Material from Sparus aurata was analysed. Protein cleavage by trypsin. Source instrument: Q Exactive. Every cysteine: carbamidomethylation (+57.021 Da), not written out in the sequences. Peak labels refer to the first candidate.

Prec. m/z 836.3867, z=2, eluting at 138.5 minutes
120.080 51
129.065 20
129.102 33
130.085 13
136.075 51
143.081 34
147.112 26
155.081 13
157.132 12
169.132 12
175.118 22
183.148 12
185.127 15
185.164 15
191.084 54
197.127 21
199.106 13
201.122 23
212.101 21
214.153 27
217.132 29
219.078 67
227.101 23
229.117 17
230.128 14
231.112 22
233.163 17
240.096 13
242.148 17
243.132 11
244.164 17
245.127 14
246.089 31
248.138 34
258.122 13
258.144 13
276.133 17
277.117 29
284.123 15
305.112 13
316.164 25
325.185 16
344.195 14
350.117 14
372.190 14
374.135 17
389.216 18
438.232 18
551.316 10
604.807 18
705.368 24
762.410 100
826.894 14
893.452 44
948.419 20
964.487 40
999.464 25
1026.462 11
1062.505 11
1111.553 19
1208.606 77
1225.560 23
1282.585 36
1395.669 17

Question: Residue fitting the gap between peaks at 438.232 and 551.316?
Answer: It works out to 113.084, which fits leucine or isoleucine (L/I) (residue mass 113.084).

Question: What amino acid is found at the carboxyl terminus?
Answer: K, lysine.

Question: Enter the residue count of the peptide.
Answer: The peptide is 14 residues long.

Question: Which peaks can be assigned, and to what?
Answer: 147.112 = y1; 438.232 = y3; 551.316 = y4; 762.410 = y6; 893.452 = y7; 964.487 = y8; 1111.553 = y9; 1208.606 = y10; 604.807 = y10 2+; 219.078 = b2; 350.117 = b3; 129.102 = y1-H2O; 130.085 = y1-NH3; 258.144 = y2-NH3; 191.084 = a2; 316.164 = int. PFA; 325.185 = int. PNL; 120.080 = immonium F; 136.075 = immonium Y

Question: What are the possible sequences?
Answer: SMMNPFAMPNLYQK
How sure: 99%
Another precursor seems to contribute: QFLGPEYMGAMASLR (2+, m/z 835.90): 175.118 = y1; 276.133 = b2; 389.216 = b3; 705.368 = y7; 999.464 = y9; 1225.560 = y11; 1282.585 = y12; 1395.669 = y13